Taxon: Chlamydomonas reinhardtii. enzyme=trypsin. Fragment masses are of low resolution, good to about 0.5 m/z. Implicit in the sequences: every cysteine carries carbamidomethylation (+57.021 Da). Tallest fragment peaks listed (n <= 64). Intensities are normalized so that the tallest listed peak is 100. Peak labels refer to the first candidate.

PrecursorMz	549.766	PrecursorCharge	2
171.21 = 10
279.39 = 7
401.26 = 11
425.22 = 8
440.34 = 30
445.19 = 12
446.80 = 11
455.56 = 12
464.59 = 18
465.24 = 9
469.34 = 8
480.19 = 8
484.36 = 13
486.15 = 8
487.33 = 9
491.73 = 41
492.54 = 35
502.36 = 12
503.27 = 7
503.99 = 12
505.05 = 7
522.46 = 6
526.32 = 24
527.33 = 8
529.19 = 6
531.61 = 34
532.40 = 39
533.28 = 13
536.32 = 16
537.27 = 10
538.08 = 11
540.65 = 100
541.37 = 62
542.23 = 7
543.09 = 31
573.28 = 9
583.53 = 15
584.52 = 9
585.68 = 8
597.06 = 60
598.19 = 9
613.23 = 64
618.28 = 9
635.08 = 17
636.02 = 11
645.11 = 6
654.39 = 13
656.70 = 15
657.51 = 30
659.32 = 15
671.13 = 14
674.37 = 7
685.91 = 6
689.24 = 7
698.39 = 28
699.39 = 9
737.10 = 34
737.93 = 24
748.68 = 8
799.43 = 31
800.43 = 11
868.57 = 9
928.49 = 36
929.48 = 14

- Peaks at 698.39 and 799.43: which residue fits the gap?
  The spacing comes out at 101.04. That corresponds to threonine (T), residue mass 101.05.

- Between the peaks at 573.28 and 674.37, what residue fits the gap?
  The residue mass of threonine (T) is 101.05, which matches the gap of 101.09.

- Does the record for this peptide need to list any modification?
  No modifications to list.

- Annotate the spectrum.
  171.21 = b_2, 401.26 = b_4, 425.22 = y_3, 484.36 = b_5-18, 502.36 = b_5, 526.32 = y_4, 527.33 = y_4 M+1, 540.65 = prec-18^2+, 573.28 = b_6, 674.37 = b_7, 698.39 = y_6, 699.39 = y_6 M+1, 799.43 = y_7, 800.43 = y_7 M+1, 928.49 = y_8, 929.48 = y_8 M+1

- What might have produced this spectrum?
  GLETTATYDK 0.99

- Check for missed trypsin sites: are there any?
  None were missed.

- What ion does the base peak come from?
  The identity of the m/z 540.65 peak is prec-18^2+: the whole peptide after loss of water.

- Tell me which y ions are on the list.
  y3, y4, y6, y7 and y8.

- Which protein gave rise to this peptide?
  Acyl-coenzyme A oxidase (CHLRE_16g689050v5, A0A2K3CU56), residues 175 to 184.